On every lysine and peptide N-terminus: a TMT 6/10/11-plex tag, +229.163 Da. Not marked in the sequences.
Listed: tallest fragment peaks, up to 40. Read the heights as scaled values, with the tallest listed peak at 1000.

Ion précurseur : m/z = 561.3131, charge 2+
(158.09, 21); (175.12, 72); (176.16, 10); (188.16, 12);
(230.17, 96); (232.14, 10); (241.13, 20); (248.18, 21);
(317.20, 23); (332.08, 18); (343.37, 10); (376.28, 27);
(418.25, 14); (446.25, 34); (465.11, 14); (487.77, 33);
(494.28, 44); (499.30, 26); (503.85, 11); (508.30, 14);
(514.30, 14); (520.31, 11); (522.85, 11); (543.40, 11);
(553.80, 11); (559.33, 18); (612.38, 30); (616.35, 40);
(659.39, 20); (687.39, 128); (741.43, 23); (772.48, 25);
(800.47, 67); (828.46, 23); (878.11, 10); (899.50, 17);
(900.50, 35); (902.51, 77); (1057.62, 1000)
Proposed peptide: SELGALM(+15.99)R
Confidence: 99%
Competing matches: none found
Precursor mass error: +0.3 ppm | Precursor neutral mass: 1120.612 Da | Stretches of unproven order: none
Ion assignments:
(158.09, 21) <y1-NH3>; (175.12, 72) <y1>; (176.16, 10) <?>; (188.16, 12) <?>;
(230.17, 96) <intact tag>; (232.14, 10) <?>; (241.13, 20) <?>; (248.18, 21) <?>;
(317.20, 23) <b1>; (332.08, 18) <?>; (343.37, 10) <?>; (376.28, 27) <?>;
(418.25, 14) <a2>; (446.25, 34) <b2>; (465.11, 14) <?>; (487.77, 33) <?>;
(494.28, 44) <?>; (499.30, 26) <y5-CH4SO>; (503.85, 11) <?>; (508.30, 14) <?>;
(514.30, 14) <?>; (520.31, 11) <?>; (522.85, 11) <?>; (543.40, 11) <?>;
(553.80, 11) <?>; (559.33, 18) <b3>; (612.38, 30) <y6-CH4SO>; (616.35, 40) <b4>;
(659.39, 20) <a5>; (687.39, 128) <b5>; (741.43, 23) <y7-CH4SO>; (772.48, 25) <a6>;
(800.47, 67) <b6>; (828.46, 23) <?>; (878.11, 10) <?>; (899.50, 17) <?>;
(900.50, 35) <?>; (902.51, 77) <?>; (1057.62, 1000) <?>

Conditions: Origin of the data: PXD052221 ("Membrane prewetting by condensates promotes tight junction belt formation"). Material from Canis lupus familiaris was analysed. Sample details: strain: MDCK-II. Enzyme used for proteolysis: trypsin. Spectrometer: Orbitrap Fusion Lumos.